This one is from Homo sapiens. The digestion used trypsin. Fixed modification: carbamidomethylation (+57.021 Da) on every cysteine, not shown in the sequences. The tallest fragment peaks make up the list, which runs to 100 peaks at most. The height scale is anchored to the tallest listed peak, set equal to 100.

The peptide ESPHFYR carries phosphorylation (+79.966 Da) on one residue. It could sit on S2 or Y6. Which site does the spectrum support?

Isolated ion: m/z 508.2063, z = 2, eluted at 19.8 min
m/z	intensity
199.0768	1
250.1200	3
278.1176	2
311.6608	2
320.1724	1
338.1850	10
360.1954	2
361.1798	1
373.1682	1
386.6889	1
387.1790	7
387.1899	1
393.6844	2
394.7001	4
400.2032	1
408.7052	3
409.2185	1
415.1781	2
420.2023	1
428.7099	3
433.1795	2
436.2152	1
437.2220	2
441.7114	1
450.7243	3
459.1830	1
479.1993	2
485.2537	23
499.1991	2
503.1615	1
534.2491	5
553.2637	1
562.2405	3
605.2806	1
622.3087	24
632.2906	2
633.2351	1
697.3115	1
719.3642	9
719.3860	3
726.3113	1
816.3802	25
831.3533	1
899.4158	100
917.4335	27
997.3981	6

The modification resides on S2; written in full, ES(ph)PHFYR. Localization to S2 is in line with y2 at 338.1850, y3 at 485.2537 and y4 at 622.3087; localization to Y6 is not.

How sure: 99%
Ion assignments: 338.19 [y2]; 485.25 [y3]; 622.31 [y4]; 311.66 [y4++]; 719.36 [y5]; 320.17 [y2-H2O]; 605.28 [y4-NH3]; 394.70 [y6-H3PO4++]; 499.20 [precursor-H2O++]